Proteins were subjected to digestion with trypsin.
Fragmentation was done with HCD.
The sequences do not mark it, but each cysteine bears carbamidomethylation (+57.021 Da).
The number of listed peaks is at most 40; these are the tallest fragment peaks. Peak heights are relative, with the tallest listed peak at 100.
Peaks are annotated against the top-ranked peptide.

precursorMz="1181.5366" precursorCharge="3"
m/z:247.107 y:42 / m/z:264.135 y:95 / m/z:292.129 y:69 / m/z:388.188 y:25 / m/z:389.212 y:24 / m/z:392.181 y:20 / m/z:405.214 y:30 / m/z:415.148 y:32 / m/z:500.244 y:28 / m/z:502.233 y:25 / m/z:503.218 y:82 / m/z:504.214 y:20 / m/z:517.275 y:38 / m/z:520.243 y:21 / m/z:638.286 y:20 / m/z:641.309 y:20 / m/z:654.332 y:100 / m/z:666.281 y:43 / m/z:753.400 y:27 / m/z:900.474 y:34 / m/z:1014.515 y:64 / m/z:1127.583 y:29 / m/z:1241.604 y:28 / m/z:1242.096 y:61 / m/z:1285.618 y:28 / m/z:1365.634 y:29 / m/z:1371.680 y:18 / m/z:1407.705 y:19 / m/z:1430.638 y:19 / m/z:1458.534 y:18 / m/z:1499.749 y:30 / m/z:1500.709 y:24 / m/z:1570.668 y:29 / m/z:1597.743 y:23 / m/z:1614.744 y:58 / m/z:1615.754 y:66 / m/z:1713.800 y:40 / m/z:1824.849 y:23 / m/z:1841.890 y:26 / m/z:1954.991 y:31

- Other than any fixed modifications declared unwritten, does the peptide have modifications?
  No, none.

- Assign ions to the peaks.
  a2+ = 264.14, b2+ = 292.13, b3-NH3+ = 388.19, y3+ = 389.21, int YID = 392.18, b3+ = 405.21, int PDSD = 415.15, y4-NH3+ = 500.24, b4-H2O+ = 502.23, b4-NH3+ = 503.22, y4+ = 517.28, b4+ = 520.24, y5+ = 654.33, b5-NH3+ = 666.28, y6+ = 753.40, y7+ = 900.47, y8+ = 1014.52, y9+ = 1127.58, y21++ = 1241.60, y21++ isotope = 1242.10, y24++ = 1430.64, b12-NH3+ = 1458.53, y12+ = 1499.75, y13-NH3+ = 1597.74, y13+ = 1614.74, y13+ isotope = 1615.75, y14+ = 1713.80, y15-NH3+ = 1824.85, y15+ = 1841.89, y16+ = 1954.99

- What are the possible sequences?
  QYIDYMCSPDSDILQVDENEINFVHQNQK
Estimated probability: 0.99

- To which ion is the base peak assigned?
  Ion y5+ is the peak at m/z 654.332: the last 5 residues (HQNQK), charge 1+.

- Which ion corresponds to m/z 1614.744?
  Ion: y13+. m/z: 1614.744. Corresponds to the last 13 residues (DENEINFVHQNQK), charge 1+.

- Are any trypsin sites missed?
  None present.

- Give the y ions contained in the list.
  y3, y4, y5, y6, y7, y8, y9, y12, y13, y14, y15, y16, y21 and y24.